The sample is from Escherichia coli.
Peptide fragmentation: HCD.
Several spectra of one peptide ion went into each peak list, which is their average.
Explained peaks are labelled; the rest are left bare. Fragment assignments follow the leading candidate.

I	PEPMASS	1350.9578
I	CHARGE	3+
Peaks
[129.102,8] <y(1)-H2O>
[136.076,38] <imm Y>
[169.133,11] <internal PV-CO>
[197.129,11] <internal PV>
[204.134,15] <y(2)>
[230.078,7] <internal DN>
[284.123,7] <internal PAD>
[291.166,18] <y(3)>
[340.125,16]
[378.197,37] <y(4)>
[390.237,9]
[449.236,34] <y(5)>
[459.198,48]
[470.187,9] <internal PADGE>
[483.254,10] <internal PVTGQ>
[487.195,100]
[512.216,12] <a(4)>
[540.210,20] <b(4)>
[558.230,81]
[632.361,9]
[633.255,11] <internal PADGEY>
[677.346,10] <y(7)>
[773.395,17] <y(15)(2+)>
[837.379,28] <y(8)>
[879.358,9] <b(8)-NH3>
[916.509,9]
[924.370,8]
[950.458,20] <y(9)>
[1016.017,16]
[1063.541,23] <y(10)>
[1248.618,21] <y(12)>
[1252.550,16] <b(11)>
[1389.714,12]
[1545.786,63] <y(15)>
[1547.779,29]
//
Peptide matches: {"YDNFIGGEWVAPADGEYYQ(deam)N(deam)LTPVTGQLLC(cam)EVASSGK": "80%", "YDN(deam)FIGGEWVAPADGEYYQN(deam)LTPVTGQLLC(cam)EVASSGK": "5%"}
The peaks do not settle the modification site.
Protein: Aldehyde dehydrogenase B (aldB, P37685)
Organism: Escherichia coli